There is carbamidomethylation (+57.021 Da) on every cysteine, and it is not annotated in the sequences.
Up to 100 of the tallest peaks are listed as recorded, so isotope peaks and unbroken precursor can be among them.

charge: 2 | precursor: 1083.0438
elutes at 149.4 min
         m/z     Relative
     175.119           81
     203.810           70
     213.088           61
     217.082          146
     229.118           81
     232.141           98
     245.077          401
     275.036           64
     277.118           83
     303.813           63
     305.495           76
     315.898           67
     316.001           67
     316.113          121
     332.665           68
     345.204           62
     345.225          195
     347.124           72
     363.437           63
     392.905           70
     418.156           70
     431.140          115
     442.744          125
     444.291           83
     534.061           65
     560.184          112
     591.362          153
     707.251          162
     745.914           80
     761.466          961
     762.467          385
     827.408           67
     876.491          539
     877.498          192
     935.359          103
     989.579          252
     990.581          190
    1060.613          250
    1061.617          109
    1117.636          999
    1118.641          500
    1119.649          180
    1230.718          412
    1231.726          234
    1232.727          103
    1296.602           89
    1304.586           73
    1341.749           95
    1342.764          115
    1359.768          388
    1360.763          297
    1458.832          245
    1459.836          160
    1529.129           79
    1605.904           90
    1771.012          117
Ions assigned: 175.12 y_1; 217.08 a_2; 229.12 int. VE; 232.14 y_2; 245.08 b_2; 277.12 int. EF; 316.11 b_3; 345.23 y_3; 431.14 b_4; 444.29 y_4; 560.18 b_5; 591.36 y_5; 707.25 b_6; 761.47 y_7; 762.47 y_7 iso1; 876.49 y_8; 877.50 y_8 iso1; 935.36 b_8; 989.58 y_9; 990.58 y_9 iso1; 1060.61 y_10; 1061.62 y_10 iso1; 1117.64 y_11; 1118.64 y_11 iso1; 1119.65 y_11 iso2; 1230.72 y_12; 1231.73 y_12 iso1; 1232.73 y_12 iso2; 1341.75 y_13-H2O; 1342.76 y_13-H2O iso1; 1359.77 y_13; 1360.76 y_13 iso1; 1458.83 y_14; 1459.84 y_14 iso1; 1605.90 y_15
Ranking: {"DEADEFVEIGALN(deam)GIFVLGR": 0.99}
Calculated monoisotopic mass: 2164.0688 Da
Mass error: +2.0 ppm
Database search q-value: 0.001
Residues whose order the peaks leave open: D1-E2, G14-I15

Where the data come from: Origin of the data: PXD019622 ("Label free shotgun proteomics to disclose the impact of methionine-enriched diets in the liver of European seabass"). Sample from Dicentrarchus labrax. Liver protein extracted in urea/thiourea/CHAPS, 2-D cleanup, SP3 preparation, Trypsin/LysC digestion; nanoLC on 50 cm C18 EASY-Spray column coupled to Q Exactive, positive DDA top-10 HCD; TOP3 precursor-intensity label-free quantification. Experimental condition: material: liver; time: 85 days of feeding. The digest was prepared with trypsin. Instrument for these spectra: Q Exactive.